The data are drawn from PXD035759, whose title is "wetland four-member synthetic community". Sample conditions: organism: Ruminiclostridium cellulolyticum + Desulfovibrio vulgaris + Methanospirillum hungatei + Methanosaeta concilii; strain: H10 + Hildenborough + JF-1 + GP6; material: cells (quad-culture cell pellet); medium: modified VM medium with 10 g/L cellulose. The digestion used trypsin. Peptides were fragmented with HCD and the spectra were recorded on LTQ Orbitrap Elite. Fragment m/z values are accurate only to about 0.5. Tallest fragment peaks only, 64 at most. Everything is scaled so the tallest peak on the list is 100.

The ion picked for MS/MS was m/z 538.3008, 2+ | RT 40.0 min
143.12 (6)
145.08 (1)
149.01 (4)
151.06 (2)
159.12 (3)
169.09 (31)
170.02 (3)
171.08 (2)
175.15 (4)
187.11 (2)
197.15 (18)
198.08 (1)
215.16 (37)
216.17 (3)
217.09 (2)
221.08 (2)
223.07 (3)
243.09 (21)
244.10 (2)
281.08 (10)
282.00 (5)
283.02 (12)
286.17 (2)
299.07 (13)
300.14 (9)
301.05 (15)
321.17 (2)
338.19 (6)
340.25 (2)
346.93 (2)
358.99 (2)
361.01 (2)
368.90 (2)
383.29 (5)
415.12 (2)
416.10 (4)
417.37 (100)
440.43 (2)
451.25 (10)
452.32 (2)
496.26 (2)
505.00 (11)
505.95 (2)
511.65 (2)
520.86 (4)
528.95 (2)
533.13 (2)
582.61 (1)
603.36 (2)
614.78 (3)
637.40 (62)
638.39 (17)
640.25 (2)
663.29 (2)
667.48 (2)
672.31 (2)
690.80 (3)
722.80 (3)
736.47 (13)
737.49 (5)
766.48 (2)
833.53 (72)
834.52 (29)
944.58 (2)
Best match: LEPVWIYR [99%]
Mods: none | Formula: C53H78N12O12 | Calculated mass: 1074.5862 Da | Mass error: +0.8 ppm | Share of listed intensity explained: 64% | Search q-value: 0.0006 | Taxon: Ruminiclostridium cellulolyticum | Neutral mass: 1074.587 Da
Assignments:
175.15 → y1+
338.19 → y2+
451.25 → y3+
637.40 → y4+
736.47 → y5+
368.90 → y5++
833.53 → y6+
417.37 → y6++
243.09 → b2+
215.16 → a2+
159.12 → imm(W)
452.32 → y3+ isotope
638.39 → y4+ isotope
737.49 → y5+ isotope
834.52 → y6+ isotope